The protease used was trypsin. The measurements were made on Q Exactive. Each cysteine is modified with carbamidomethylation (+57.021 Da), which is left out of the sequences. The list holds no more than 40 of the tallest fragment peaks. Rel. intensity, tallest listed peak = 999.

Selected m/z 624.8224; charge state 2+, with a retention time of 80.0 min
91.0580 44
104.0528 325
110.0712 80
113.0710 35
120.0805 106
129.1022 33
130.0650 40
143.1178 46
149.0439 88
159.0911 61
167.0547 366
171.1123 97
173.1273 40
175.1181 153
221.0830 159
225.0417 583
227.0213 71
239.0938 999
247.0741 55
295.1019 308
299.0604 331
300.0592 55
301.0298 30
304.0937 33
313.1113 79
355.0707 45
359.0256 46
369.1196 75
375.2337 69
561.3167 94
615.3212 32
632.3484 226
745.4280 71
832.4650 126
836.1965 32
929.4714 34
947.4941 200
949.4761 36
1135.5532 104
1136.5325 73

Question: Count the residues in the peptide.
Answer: It has 11 residues.

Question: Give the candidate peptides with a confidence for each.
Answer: LGMDSIAWSLR
Estimated confidence: 99%
Competing matches: none found

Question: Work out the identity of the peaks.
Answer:
- imm M, 104.0528
- a2, 143.1178
- imm W, 159.0911
- b2, 171.1123
- y1, 175.1181
- internal GMD, 304.0937
- y3, 375.2337
- y4, 561.3167
- y5-NH3, 615.3212
- y5, 632.3484
- y6, 745.4280
- y7, 832.4650
- y8-H2O, 929.4714
- y8, 947.4941
- y10, 1135.5532

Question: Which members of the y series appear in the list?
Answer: y1, y3, y4, y5, y6, y7, y8 and y10.